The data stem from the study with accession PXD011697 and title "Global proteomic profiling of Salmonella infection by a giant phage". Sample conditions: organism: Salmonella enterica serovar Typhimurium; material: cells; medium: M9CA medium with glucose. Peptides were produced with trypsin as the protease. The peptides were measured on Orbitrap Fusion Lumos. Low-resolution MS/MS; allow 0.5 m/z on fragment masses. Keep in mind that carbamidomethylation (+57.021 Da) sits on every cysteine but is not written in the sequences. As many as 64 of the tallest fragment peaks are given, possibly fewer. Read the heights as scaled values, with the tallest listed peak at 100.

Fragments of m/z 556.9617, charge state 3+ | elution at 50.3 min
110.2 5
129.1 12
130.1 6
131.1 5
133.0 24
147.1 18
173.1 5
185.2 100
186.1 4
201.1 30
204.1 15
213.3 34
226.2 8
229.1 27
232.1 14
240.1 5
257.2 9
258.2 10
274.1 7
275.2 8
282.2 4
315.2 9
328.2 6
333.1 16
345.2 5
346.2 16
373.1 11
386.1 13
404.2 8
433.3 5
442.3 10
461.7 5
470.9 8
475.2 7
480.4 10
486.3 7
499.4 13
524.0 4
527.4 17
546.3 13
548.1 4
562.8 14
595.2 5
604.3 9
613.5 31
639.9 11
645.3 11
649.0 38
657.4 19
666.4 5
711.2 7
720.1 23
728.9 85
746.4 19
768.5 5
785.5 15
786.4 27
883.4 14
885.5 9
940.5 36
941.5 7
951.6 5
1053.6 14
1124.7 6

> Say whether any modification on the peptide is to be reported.
Modifications to report: none.

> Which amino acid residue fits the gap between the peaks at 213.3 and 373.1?
The interval measures 159.8 and matches cysteine (C) with carbamidomethylation, residue mass 160.0.

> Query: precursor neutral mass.
Mass (neutral) 1667.863 Da, computed as (m/z − 1.00728) × 3.

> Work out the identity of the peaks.
- y1 +K, 147.1
- y2 +Q, 275.2
- y3 +A, 346.2
- y4 +E, 475.2
- y5 +A, 546.3
- y6 +V, 645.3
- y7 +T, 746.4
- y8 +H, 883.4
- y8++, 442.3
- y9 +G, 940.5
- y9++, 470.9
- y10 +L, 1053.6
- y10++, 527.4
- y11 +A, 1124.7
- y12++ +T, 613.5
- y13++ +A, 649.0
- y14++ +C, 728.9
- y14+++, 486.3
- y15++ +L, 785.5
- b2 +VL, 213.3
- b3 +C, 373.1
- b8, 786.4
- y1-H2O, 129.1
- y2-H2O, 257.2
- y2-NH3, 258.2
- y3-H2O, 328.2
- y13-H2O++, 639.9
- y14-H2O++, 720.1
- b8-H2O, 768.5
- a2, 185.2
- a3, 345.2
- immonium H, 110.2
- y9 iso1, 941.5

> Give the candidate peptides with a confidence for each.
1) VLCATALGHTVAEAQK - confident

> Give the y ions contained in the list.
y1, y2, y3, y4, y5, y6, y7, y8, y9, y10, y11, y12, y13, y14 and y15.

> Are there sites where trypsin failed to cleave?
The peptide contains none.

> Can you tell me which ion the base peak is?
Peak m/z 185.2 -> a2: the first 2 residues (VL), charge 1+, minus CO.